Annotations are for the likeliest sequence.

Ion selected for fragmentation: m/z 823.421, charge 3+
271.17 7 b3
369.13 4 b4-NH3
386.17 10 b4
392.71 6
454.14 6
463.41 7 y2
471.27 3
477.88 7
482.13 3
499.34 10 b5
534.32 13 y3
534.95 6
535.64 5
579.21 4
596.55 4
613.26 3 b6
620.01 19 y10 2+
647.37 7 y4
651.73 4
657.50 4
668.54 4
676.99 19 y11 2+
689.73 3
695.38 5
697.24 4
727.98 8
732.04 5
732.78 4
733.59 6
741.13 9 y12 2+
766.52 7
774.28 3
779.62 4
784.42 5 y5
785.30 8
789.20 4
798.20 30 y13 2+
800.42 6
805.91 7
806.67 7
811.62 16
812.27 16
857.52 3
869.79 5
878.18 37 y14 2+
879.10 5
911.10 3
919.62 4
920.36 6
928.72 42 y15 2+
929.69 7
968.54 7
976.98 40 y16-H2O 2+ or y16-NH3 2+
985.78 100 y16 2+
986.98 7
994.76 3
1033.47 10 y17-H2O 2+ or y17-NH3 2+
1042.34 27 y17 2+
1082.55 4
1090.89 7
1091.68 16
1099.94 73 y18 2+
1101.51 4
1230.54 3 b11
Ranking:
  NGVDINTC(+57.02)NQNGLNGLHLASK(+229.16) (prob. 99%)
Chemical formula: C99[13C]4H171N32[15N]O35S | Calculated mass: 2467.2441 Da | Explained intensity: 65% | Backbone bonds with an ion: 13 of 20 | Stretches of unproven order: N1-V3, G12-L16, S20-K21

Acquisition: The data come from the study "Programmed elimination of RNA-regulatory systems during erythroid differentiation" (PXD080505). Species in the dataset: Homo sapiens and Mus musculus. Experimental condition: material: sorted blood reticulocytes; method: TMT multiplexed, SPS-MS3 with FAIMS; fraction: BPRP fraction 02. Protease: trypsin. Fragmentation | CID. Fragment m/z values are accurate only to about 0.5.